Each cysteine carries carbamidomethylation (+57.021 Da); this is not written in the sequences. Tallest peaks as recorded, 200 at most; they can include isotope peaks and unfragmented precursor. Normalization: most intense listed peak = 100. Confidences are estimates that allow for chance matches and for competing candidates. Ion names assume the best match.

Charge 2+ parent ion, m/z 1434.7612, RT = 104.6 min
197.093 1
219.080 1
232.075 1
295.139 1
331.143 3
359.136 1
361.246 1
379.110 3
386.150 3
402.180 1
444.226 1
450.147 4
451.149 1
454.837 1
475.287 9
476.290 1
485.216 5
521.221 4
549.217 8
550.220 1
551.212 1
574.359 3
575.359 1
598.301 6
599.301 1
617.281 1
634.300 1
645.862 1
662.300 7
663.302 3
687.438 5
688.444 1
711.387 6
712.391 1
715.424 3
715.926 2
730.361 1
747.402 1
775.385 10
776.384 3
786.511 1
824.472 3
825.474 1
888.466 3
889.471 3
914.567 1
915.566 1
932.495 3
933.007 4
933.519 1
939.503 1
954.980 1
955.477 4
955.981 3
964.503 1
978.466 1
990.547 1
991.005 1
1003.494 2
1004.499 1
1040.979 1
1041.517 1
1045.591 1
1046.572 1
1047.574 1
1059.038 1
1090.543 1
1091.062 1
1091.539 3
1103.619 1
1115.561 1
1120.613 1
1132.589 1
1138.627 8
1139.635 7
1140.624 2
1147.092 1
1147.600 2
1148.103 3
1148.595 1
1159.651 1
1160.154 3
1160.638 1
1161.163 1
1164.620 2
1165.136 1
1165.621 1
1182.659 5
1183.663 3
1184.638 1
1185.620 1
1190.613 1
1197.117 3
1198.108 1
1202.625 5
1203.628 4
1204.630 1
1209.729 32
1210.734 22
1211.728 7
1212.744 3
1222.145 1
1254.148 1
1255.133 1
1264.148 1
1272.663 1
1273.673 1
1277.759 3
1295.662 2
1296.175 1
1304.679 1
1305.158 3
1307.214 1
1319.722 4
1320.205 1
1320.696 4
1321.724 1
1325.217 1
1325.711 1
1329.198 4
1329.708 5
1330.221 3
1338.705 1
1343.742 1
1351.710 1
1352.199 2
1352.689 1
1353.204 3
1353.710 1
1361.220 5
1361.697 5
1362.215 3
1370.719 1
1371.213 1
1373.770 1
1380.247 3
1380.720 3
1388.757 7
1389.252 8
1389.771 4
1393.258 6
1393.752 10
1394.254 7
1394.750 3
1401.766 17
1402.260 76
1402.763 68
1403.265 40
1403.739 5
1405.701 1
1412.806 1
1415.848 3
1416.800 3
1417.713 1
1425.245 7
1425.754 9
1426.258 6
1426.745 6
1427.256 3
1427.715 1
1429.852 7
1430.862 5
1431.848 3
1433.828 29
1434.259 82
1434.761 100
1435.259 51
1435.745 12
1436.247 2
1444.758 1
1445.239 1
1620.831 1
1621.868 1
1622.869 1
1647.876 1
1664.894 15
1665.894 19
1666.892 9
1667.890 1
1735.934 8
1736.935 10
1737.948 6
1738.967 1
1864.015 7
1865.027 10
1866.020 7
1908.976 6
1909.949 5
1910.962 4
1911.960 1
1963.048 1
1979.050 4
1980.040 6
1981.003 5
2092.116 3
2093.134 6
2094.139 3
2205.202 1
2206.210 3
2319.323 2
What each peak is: b7 (775.385) | b11-CH4SO (1138.627) | b5 (549.217) | b6 (662.300) | b11-CH4SO isotope (1139.635) | b7-CH4SO (711.387) | b6-CH4SO (598.301) | b11 (1202.625) | y24^2+ (1361.220) | b5-CH4SO (485.216) | b24^2+ (1361.697) | y17 (1981.003) | b11 isotope (1203.628) | b4 (450.147) | a5 (521.221) | b8 (888.466) | b8-CH4SO (824.472) | b3 (379.110) | b4-CH4SO (386.150) | b8 isotope (889.471) | b6 isotope (663.302) | b7 isotope (776.384) | b9 (1003.494) | b5 isotope (550.220) | y20^2+ (1160.638) | b7-CH4SO isotope (712.391) | b11 2nd isotope (1204.630) | b9 isotope (1004.499) | b6-CH4SO isotope (599.301) | y11-NH3 (1304.679) | y10 (1184.638) | a6 (634.300) | b2 (219.080) | b4 isotope (451.149) | b8-CH4SO isotope (825.474) | y17^2+ (991.005)
Top candidate: M(+15.99)ACAVLLLDKAPTFHHM(+15.99)QVLVNTVK
Chance of being right: 0.90
Not ruled out: none
Chemical formula: C127H210N34O35S3 | Monoisotopic mass: 2867.4860 Da | Error: +7.6 ppm | Backbone bonds with an ion: 12 of 24 | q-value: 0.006 | Protein: Vitellogenin (NEMVEDRAFT_v1g205229, A7S177) | Residues: 632-656 | Observed mass: 2867.508 Da | Stretches of unproven order: K10-A11, P12-H15, H16-V24

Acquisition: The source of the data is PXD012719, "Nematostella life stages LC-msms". Sample organism: Nematostella vectensis. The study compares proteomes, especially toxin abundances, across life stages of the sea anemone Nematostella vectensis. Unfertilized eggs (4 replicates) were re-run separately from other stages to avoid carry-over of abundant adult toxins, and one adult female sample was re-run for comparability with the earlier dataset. The protease here was trypsin. The fragmentation method was HCD, and the measurements were made on Q Exactive.